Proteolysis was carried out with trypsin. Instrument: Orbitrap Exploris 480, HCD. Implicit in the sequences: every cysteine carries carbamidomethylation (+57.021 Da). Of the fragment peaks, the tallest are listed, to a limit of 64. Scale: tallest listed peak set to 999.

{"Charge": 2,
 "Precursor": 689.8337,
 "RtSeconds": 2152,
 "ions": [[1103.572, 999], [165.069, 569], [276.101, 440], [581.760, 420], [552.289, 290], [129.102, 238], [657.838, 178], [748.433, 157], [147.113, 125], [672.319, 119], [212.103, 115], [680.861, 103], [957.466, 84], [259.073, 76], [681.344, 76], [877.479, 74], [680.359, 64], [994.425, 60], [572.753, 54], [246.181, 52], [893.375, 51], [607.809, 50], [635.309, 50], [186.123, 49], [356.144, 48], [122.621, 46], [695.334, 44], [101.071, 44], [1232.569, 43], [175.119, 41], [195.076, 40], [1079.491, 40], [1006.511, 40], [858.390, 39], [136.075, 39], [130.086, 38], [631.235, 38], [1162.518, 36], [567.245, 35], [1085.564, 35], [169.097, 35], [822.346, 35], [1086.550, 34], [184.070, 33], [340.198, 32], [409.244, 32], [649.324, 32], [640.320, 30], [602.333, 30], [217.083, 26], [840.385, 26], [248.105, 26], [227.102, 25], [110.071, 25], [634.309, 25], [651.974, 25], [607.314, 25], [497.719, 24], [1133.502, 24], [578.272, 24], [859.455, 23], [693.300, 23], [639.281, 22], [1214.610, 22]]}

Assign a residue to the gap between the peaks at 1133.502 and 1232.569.
Measured gap 99.067 versus residue mass 99.068: a match to valine (V).

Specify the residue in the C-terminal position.
Residue: lysine (K).

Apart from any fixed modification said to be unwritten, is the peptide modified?
Yes, it is modified: oxidation on M1.

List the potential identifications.
M[+15.9949]QPEEPNKYVK - confident

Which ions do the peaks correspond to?
y1 at 147.113 | y2 at 246.181 | y3 at 409.244 | y6 at 748.433 | y7 at 877.479 | y8 at 1006.511 | y9 at 1103.572 | y9^2+ at 552.289 | b2 at 276.101 | b5 at 631.235 | b9 at 1133.502 | b9^2+ at 567.245 | b10 at 1232.569 | y1-18 at 129.102 | y1-17 at 130.086 | y7-18 at 859.455 | y9-18 at 1085.564 | y9-17 at 1086.550 | y10-17 at 1214.610 | y10-18^2+ at 607.314 | y10-17^2+ at 607.809 | b2-64 at 212.103 | b2-17 at 259.073 | a2 at 248.105 | parent-64^2+ at 657.838 | int PE at 227.102 | int PNK at 340.198 | int PEE at 356.144 | int PNKYV at 602.333 | int PEEPNK at 695.334 | imm Q at 101.071 | imm Y at 136.075

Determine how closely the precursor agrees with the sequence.
Theory gives m/z 689.8372; the error is then -5.1 ppm.